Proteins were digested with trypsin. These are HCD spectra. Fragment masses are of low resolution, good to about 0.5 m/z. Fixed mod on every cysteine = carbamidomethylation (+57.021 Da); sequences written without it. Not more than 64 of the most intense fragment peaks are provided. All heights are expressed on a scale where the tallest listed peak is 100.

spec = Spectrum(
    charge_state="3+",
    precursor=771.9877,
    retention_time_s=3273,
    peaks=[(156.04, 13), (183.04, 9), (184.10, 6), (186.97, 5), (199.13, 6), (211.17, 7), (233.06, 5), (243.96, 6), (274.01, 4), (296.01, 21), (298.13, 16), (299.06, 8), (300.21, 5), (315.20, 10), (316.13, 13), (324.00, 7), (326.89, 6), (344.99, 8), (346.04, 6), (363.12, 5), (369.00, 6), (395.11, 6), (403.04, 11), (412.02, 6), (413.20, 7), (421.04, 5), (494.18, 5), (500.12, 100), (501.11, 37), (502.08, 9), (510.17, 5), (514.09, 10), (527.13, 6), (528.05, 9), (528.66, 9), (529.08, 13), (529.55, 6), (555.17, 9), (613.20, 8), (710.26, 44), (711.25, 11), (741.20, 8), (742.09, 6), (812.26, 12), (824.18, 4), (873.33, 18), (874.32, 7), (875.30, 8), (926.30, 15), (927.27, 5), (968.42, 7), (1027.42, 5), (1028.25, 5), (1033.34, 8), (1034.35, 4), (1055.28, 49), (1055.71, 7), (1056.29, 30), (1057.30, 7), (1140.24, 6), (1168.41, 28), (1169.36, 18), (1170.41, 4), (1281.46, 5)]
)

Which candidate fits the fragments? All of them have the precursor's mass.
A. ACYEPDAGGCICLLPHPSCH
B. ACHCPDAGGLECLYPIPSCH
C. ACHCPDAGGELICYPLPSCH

Choice C, ACHCPDAGGELICYPLPSCH. For the b and y ions, the match counts are 5 for A, 14 for B and 17 for C.

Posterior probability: 0.99
Fragment matches:
500.12  y4
1055.28  b10
710.26  y6
501.11  y4 isotope
1168.41  b11
873.33  y7
1169.36  b11 isotope
298.13  y2-H2O or y5-H2O 2+
926.30  b9
156.04  y1
316.13  y2
529.08  b4
812.26  b7
711.25  y6 isotope
403.04  y3
528.66  b10 2+
1033.34  y8
741.20  b6
613.20  y5
874.32  y7 isotope
369.00  b3
1281.46  b12
927.27  b9 isotope
1034.35  y8 isotope